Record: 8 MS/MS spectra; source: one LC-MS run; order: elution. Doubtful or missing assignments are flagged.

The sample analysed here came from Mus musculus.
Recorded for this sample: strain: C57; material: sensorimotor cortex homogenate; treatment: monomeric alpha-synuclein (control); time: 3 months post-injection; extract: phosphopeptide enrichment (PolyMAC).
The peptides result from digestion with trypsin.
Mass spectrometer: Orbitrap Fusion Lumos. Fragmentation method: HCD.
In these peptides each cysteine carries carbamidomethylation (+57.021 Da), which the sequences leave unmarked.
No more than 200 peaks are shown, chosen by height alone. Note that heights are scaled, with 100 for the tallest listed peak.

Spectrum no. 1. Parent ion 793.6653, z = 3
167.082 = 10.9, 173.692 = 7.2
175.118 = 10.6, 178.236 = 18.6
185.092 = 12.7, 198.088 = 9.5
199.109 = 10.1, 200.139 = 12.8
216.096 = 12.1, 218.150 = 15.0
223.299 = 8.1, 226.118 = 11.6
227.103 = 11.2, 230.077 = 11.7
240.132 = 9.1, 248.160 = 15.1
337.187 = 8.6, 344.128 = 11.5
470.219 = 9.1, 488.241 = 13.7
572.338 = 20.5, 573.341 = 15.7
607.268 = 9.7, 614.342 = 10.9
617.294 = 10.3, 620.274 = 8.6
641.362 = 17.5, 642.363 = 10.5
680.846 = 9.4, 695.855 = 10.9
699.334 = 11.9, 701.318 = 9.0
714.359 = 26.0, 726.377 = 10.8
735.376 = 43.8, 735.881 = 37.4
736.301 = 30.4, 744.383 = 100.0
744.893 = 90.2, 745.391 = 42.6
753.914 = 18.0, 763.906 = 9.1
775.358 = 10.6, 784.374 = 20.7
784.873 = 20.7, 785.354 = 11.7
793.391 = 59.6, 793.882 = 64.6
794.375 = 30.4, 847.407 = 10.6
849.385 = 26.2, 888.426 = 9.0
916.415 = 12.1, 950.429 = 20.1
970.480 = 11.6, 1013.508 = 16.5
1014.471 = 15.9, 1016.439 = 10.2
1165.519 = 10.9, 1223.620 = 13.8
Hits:
1) NDGVKESS(+79.97)ESTNTTIEDEDTK (30%)
2) NDGVKES(+79.97)SESTNTTIEDEDTK (30%)
3) NDGVKESSES(+79.97)TNTTIEDEDTK (20%)
4) NDGVKESSEST(+79.97)NTTIEDEDTK (10%)
The doubt is over which residue is modified.
Fragment assignments (top candidate):
y6 736.301
y7 849.385
y8 950.429
y2 248.160
b2 230.077
y10 1165.519

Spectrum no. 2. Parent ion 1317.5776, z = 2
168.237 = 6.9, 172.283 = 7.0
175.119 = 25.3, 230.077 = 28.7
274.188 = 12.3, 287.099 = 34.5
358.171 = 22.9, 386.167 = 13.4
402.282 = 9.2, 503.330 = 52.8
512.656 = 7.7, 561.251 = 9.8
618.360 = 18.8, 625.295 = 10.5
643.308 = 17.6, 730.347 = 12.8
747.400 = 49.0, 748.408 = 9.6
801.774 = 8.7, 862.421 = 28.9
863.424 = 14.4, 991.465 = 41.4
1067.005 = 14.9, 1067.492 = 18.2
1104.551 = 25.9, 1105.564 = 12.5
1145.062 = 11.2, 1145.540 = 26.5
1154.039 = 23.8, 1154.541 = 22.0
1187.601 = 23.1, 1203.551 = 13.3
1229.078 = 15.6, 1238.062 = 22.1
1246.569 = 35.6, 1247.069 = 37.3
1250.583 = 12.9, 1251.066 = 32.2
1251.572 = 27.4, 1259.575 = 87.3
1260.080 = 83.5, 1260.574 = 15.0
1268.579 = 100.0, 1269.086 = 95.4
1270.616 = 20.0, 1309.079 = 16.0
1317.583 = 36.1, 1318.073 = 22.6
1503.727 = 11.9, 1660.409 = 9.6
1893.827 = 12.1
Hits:
1) NDGVKESSESTNTT(+79.97)IEDEDTKVR (30%)
2) NDGVKESSESTNT(+79.97)TIEDEDTKVR (25%)
3) NDGVKESSEST(+79.97)NTTIEDEDTKVR (20%)
4) NDGVKESS(+79.97)ESTNTTIEDEDTKVR (10%)
5) something unlisted (15%)
The doubt is over which residue is modified.
Fragment assignments (top candidate):
prec-H3PO4++ 1268.579
prec-H3PO4++ isotope 1269.086
y4 503.330
y6 747.400
y8 991.465
prec++ 1317.583
b3 287.099
y7 862.421
b2 230.077
y9 1104.551
y1 175.119
y21-H3PO4++ 1154.039
y10-H3PO4 1187.601
a4 358.171
prec++ isotope 1318.073
y21-H3PO4++ isotope 1154.541
y5 618.360
b6 643.308
prec-NH3++ 1309.079
y7 isotope 863.424
b4 386.167
b7 730.347
y9 isotope 1105.564
y2 274.188
y13-H3PO4 1503.727
b6-H2O 625.295
y6 isotope 748.408
y3 402.282

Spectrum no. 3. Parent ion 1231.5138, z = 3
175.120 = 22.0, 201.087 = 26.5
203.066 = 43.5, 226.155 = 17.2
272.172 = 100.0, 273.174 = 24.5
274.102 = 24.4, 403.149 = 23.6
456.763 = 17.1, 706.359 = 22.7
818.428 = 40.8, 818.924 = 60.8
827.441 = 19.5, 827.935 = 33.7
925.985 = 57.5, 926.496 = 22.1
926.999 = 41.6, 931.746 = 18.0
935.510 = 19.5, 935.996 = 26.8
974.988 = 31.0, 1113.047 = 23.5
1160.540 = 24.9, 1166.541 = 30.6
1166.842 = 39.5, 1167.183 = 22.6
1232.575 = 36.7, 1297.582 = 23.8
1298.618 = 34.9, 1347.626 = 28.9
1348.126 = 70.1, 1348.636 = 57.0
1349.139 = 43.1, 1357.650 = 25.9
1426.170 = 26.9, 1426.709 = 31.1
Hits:
1) SDAEEDGVTGS(+79.97)QDEEDSKPKAEEDEILNRS(+79.97)PR (35%)
2) SDAEEDGVT(+79.97)GSQDEEDSKPKAEEDEILNRS(+79.97)PR (20%)
3) something unlisted (45%)
The doubt is over which residue is modified.
Fragment assignments (top candidate):
y2 272.172
y14-H3PO4++ isotope 818.924
y16-H3PO4++ 925.985
b2 203.066
y14-H3PO4++ 818.428
y16++ 974.988
y2 isotope 273.174
b3 274.102
b4 403.149
y1 175.120

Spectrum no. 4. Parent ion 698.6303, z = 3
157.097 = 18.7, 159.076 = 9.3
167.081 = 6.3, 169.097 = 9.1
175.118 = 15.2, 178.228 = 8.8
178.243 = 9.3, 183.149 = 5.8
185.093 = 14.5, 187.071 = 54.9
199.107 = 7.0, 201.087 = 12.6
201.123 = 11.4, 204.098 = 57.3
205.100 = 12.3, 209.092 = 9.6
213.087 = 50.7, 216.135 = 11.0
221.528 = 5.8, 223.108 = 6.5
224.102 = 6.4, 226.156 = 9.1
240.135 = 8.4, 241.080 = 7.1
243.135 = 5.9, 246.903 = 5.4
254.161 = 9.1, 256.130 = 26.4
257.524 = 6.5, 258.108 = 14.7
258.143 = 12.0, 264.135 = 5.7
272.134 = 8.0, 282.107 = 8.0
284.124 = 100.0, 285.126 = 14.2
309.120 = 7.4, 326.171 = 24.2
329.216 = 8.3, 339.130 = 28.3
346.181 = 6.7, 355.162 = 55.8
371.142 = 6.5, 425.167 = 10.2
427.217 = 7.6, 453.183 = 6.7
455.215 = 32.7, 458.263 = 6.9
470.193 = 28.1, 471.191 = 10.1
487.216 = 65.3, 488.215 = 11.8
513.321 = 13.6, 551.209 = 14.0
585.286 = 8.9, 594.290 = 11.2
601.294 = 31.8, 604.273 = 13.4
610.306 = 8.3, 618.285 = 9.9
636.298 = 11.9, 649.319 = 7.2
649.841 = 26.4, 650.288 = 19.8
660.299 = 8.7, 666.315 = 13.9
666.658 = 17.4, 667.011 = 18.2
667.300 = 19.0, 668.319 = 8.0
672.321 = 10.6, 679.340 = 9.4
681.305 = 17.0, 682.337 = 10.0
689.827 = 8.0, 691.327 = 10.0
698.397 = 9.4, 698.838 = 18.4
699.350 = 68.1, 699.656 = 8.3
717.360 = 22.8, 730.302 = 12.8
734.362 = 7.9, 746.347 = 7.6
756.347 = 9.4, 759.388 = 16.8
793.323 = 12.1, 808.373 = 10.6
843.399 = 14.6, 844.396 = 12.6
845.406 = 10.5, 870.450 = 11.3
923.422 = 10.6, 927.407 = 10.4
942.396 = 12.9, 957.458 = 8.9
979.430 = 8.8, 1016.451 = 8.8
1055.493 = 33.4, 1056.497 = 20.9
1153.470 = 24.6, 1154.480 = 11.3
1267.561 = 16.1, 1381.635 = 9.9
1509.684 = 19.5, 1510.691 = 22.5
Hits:
1) LSKECVGS(+79.97)PDPDLEPGEAN (99%)
Mods: phosphorylation on S8
Calculated monoisotopic mass: 2092.8660 Da
Error: +1.4 ppm
Cleavages seen: 9 of 18
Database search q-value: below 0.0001
Fragment assignments:
int(EPG) 284.124
y5 487.216
y2 204.098
int(PGEA) 355.162
y2-NH3 187.071
b10-H3PO4 1055.493
int(PDLE) 455.215
y5-NH3 470.193
b10 1153.470
int(PDL) 326.171
b6 717.360
b14-H3PO4 isotope 1510.691
b10-H3PO4 isotope 1056.497
b14-H3PO4 1509.684
b12-H3PO4 1267.561
int(GEA) 258.108
b8-H3PO4 843.399
int(EPG) isotope 285.126
b8-H3PO4 isotope 844.396
y2 isotope 205.100
y5 isotope 488.215
b2 201.123
b10 isotope 1154.480
y9-H2O 923.422
b8-H3PO4 2nd isotope 845.406
int(PDPD) 425.167
b8++ 471.191
b5 618.285
b3 329.216
b4 458.263

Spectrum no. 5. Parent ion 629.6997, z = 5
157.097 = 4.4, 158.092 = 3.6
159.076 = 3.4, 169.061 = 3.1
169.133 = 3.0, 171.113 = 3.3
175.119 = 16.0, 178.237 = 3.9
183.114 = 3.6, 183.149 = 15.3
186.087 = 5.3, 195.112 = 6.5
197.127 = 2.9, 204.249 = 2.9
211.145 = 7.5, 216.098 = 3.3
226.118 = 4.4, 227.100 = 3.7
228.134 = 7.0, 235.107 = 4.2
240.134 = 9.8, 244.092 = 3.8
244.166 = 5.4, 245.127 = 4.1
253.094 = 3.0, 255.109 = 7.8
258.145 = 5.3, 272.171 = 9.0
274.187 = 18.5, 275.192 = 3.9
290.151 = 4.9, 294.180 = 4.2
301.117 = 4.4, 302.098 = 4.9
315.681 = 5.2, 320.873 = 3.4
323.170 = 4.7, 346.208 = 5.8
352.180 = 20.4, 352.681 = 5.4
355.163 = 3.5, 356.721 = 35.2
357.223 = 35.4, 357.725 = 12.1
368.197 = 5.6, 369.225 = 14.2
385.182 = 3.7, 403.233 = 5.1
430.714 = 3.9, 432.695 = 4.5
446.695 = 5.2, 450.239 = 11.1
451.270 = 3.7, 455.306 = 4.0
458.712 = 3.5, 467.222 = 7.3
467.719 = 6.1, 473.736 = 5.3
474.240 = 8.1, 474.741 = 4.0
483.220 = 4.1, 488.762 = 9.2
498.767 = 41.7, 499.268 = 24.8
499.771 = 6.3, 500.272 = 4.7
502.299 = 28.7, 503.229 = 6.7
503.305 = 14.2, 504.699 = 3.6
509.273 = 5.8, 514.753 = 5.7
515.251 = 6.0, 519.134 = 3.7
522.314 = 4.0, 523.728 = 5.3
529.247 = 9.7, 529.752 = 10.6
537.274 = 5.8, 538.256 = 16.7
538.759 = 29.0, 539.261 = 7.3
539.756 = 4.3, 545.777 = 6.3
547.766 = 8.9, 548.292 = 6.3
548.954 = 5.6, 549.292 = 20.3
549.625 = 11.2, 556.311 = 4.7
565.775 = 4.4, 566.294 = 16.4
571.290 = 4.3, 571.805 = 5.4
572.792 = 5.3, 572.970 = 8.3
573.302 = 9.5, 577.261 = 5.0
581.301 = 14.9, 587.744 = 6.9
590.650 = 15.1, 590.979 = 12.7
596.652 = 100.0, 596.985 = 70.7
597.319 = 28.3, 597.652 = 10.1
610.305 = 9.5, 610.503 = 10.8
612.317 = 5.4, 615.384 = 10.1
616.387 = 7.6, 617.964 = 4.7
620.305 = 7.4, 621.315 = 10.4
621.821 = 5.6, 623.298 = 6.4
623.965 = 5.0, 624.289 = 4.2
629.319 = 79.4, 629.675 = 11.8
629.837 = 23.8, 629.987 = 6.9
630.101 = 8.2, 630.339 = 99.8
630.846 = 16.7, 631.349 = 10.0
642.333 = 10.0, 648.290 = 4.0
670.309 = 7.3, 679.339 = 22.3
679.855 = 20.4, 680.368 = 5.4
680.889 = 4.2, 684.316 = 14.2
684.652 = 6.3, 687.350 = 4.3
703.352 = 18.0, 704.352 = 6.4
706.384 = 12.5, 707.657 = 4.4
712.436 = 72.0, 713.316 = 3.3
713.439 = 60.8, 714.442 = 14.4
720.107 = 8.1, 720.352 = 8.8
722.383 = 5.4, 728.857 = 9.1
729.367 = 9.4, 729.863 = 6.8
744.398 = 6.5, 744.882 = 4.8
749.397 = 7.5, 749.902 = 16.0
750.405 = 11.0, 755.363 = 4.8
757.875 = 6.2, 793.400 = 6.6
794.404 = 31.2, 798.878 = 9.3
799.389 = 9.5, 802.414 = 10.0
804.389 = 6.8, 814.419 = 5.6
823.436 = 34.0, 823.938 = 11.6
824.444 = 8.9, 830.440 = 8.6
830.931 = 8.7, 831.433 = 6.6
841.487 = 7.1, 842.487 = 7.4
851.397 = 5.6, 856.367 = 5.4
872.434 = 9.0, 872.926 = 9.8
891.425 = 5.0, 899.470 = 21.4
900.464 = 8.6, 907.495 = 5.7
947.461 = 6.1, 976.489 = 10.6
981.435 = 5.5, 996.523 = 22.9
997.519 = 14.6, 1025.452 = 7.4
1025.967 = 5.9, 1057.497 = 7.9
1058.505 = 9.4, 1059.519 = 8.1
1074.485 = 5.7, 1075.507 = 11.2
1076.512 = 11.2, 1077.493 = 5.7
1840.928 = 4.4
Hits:
1) AVKRPNEDS(+79.97)DEDEEKGAVVPPVHDIYR (90%)
Mods: phosphorylation on S9
Calculated monoisotopic mass: 3143.4561 Da
Error: +1.9 ppm
Cleavages seen: 11 of 26
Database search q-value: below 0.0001
Fragment assignments:
y8++ 498.767
y8++ isotope 499.268
y8 996.523
y7 899.470
y5++ 352.180
y5 703.352
y4 566.294
y1 175.119
y8 isotope 997.519
y7++ 450.239
y6 802.414
b10-H3PO4++ 547.766
b18++ 1025.452
b10-H2O++ 587.744
y5 isotope 704.352
y9++ 548.292
y8++ 2nd isotope 499.771
b9 1077.493
y5++ isotope 352.681
y8++ 3rd isotope 500.272
b4 455.306
y3 451.270
y1-NH3 158.092
b2 171.113

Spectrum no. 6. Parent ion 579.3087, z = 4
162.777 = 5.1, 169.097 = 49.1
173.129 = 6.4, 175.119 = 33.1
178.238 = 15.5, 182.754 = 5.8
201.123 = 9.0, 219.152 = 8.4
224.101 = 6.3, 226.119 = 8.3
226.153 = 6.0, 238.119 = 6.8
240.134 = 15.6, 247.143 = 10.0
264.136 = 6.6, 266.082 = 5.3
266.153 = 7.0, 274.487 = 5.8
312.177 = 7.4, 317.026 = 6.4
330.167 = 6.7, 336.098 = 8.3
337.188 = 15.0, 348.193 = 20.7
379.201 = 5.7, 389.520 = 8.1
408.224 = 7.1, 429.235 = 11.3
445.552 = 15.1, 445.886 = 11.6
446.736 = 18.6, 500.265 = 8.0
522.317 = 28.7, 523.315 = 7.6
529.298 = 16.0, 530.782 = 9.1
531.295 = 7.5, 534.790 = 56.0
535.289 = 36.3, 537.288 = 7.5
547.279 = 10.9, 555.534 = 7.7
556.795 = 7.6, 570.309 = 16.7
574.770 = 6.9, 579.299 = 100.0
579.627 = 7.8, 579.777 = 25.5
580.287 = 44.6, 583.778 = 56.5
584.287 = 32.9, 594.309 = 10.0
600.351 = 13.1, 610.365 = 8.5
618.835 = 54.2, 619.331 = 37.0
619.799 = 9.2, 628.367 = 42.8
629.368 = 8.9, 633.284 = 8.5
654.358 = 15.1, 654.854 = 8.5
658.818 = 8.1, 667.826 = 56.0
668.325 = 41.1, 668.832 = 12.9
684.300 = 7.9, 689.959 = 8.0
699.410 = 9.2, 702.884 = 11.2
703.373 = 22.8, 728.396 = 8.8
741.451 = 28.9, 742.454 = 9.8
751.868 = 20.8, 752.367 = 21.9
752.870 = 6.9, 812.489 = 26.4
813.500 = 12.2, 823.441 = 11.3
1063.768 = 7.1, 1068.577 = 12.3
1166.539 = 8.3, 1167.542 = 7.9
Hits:
1) AKSELVLAPAPAPAATHS(+79.97)PLHR (95%)
2) AKSELVLAPAPAPAAT(+79.97)HSPLHR (5%)
The doubt is over which residue is modified.
Mods: phosphorylation on S18
Calculated monoisotopic mass: 2313.1995 Da
Error: +2.7 ppm
Cleavages seen: 9 of 21
Fragment assignments (top candidate):
y10++ 583.778
y10-H3PO4++ 534.790
y12++ 667.826
y12-H3PO4++ 618.835
int(AP) 169.097
b6 628.367
y12++ isotope 668.325
y12-H3PO4++ isotope 619.331
y10-H3PO4++ isotope 535.289
y1 175.119
b7 741.451
y4 522.317
b8 812.489
y14++ isotope 752.367
y14++ 751.868
y11-H3PO4++ 570.309
b5 529.298
int(APA) 240.134
y12+++ 445.552
y13-H3PO4++ 654.358
int(APAP) 337.188
y12++ 2nd isotope 668.832
y10-H3PO4 1068.577
y12+++ isotope 445.886
int(SELV) 429.235
y14-H3PO4++ 702.884
b7 isotope 742.454
b6 isotope 629.368
y6-H3PO4 728.396
y10 1166.539
y12-H2O++ 658.818
y10+++ 389.520
y10 isotope 1167.542
y4 isotope 523.315
y2 312.177
int(PAPAA) 408.224
int(PAP) 266.153
y10-H2O++ 574.770
y14++ 2nd isotope 752.870
int(SEL) 330.167

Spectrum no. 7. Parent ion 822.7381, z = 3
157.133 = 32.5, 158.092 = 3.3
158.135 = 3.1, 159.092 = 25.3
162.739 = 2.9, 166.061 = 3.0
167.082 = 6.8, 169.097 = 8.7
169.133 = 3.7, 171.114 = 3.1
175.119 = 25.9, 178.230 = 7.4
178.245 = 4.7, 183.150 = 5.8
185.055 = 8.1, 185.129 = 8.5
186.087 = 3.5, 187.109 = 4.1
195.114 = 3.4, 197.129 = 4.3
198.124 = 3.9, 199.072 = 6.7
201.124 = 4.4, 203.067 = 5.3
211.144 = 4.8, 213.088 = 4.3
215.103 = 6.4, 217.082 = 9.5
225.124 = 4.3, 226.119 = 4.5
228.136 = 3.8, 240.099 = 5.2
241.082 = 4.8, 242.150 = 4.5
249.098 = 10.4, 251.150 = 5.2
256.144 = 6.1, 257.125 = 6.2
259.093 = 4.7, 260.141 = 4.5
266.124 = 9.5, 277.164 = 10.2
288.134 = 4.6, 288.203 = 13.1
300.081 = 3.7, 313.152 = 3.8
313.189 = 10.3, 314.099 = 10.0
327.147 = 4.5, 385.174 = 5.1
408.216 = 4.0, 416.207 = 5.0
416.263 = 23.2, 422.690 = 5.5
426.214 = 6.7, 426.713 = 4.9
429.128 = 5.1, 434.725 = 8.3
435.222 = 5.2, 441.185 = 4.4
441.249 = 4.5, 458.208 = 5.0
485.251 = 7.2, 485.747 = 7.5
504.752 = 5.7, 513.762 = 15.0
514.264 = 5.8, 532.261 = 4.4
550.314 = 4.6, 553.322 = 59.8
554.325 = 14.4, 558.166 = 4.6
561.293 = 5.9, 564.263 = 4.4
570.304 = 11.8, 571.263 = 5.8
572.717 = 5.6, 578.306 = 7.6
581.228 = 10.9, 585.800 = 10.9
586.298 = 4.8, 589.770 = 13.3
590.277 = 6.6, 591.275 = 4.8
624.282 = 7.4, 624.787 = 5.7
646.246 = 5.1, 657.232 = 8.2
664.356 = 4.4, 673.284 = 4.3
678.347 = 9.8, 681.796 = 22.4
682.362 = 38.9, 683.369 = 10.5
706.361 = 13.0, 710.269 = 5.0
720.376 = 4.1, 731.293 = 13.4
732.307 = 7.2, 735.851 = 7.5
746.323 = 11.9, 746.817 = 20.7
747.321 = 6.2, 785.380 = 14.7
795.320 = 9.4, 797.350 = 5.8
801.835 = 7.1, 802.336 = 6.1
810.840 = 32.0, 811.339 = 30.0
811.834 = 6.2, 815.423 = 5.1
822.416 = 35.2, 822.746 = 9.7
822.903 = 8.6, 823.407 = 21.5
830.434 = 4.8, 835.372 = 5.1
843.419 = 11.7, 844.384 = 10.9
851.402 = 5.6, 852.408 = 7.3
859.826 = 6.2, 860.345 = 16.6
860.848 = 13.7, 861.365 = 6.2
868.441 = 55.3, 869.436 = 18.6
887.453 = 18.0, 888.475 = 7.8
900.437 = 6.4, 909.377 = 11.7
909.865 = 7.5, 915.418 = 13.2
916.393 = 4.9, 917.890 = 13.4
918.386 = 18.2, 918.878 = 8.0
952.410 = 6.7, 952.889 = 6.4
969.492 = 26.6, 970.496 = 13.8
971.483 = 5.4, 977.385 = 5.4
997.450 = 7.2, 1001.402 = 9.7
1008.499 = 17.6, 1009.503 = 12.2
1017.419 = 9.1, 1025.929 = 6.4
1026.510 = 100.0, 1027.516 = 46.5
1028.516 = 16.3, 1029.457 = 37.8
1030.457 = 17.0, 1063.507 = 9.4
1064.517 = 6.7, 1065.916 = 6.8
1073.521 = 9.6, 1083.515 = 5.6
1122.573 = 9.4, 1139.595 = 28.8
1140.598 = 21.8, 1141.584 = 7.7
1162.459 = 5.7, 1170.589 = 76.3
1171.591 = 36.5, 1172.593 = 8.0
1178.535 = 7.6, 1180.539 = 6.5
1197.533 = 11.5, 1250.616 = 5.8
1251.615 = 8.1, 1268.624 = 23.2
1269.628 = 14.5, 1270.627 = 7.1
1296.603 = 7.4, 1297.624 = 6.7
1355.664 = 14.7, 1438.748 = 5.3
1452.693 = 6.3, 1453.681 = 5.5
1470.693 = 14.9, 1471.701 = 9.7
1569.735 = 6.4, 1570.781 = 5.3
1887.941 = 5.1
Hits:
1) RGNAGDCLANPAVPWGQGVEIER (90%)
Mods: only the fixed ones
Calculated monoisotopic mass: 2465.1870 Da
Error: +2.2 ppm
Cleavages seen: 11 of 22
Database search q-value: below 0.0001
Fragment assignments:
y10 1170.589
b10 1029.457
y10 isotope 1171.591
y1 175.119
Imm-W 159.092
a13 1268.624
y8 887.453
b10 isotope 1030.457
a13 isotope 1269.628
b7 731.293
b9 915.418
b12 1197.533
y10++ 585.800
b8 844.384
y9 1073.521
y10 2nd isotope 1172.593
b13 1296.603
a13 2nd isotope 1270.627
b12-NH3 1180.539
b6 571.263
b8++ 422.690
b9++ 458.208
y7 830.434
y10++ isotope 586.298
y1-NH3 158.092

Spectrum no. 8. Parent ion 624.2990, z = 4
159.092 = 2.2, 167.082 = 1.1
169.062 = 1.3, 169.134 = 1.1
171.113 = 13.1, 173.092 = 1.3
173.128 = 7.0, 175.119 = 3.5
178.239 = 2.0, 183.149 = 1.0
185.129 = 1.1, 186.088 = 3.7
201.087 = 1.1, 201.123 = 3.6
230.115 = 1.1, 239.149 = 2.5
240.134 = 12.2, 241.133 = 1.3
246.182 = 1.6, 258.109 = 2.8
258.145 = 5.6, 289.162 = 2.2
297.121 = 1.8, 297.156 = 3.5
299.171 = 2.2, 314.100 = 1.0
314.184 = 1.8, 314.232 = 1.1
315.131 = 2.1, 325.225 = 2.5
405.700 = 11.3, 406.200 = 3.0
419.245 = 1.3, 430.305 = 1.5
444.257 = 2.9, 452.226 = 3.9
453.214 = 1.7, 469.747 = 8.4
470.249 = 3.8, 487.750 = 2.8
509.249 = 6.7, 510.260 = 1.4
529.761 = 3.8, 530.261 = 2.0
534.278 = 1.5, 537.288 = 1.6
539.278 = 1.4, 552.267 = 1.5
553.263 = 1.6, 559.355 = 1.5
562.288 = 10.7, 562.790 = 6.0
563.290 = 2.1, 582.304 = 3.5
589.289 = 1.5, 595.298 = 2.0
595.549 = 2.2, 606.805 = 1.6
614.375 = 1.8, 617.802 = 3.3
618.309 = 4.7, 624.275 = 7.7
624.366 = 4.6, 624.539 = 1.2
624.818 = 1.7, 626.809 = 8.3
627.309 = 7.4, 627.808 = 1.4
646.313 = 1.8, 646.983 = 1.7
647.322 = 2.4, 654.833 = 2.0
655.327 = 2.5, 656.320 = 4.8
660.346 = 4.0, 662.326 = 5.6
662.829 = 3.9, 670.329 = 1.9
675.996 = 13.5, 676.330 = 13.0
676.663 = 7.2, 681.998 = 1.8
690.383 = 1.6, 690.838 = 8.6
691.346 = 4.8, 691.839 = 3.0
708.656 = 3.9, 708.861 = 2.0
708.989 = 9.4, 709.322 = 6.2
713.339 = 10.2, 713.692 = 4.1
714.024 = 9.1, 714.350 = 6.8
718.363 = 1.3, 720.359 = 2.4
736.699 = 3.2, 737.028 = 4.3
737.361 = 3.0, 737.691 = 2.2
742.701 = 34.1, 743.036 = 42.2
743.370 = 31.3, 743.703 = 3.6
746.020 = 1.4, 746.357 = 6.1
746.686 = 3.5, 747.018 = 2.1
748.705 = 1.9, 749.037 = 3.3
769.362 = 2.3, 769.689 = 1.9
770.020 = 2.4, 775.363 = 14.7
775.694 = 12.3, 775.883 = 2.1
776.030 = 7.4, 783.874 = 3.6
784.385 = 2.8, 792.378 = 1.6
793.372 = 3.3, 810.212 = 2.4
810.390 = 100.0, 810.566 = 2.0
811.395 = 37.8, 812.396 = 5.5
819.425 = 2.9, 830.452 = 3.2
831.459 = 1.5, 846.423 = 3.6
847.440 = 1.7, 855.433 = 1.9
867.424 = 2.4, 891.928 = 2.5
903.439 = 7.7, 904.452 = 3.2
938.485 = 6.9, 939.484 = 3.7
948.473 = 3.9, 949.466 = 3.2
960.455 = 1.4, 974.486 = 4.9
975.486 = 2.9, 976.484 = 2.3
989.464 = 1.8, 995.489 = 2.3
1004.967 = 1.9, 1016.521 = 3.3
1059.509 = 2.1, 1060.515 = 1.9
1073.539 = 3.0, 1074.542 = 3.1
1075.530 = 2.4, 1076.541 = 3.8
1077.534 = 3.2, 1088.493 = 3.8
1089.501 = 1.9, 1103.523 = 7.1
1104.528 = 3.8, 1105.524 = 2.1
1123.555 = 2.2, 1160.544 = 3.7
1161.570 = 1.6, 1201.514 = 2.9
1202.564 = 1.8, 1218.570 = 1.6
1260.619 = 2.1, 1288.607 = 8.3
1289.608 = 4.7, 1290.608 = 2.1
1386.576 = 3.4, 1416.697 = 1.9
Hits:
1) GLSLSRFS(+79.97)WGAEGQKPGFGYGGR (75%)
2) GLSLS(+79.97)RFSWGAEGQKPGFGYGGR (20%)
The doubt is over which residue is modified.
Fragment assignments (top candidate):
y8 810.390
y8 isotope 811.395
y21+++ 775.363
b2 171.113
y21+++ isotope 775.694
b3-H2O 240.134
y8++ 405.700
y11++ 562.288
y7 713.339
y19+++ isotope 708.989
y14++ 690.838
y9++ 469.747
y12++ 626.809
y12++ isotope 627.309
y21+++ 2nd isotope 776.030
int(LS-CO) 173.128
y9 938.485
y5 509.249
y19+++ 2nd isotope 709.322
y20+++ 746.357
y11++ isotope 562.790
b3 258.145
y13++ 662.326
y8 2nd isotope 812.396
y6 656.320
y12-H2O++ isotope 618.309
y19+++ 708.656
y4 452.226
y13++ isotope 662.829
y9++ isotope 470.249
int(GQ) 186.088
y9 isotope 939.484
b22++ 1160.544
y15++ 783.874
int(LS) 201.123
y1 175.119
y20+++ isotope 746.686
y12-H2O++ 617.802
y8-NH3 793.372
b8-H3PO4 830.452
y8++ isotope 406.200
int(SLSR) 444.257
int(GAE) 258.109
y17-H3PO4++ 891.928
y3 289.162
b6-NH3++ 299.171
Imm-W 159.092
y20+++ 2nd isotope 747.018
int(EGQ) 315.131
y11++ 2nd isotope 563.290
int(GQK) 314.184
int(EGQ-H2O) 297.121
b8-H3PO4 isotope 831.459
y12++ 2nd isotope 627.808
int(AE-CO) 173.092
int(AE) 201.087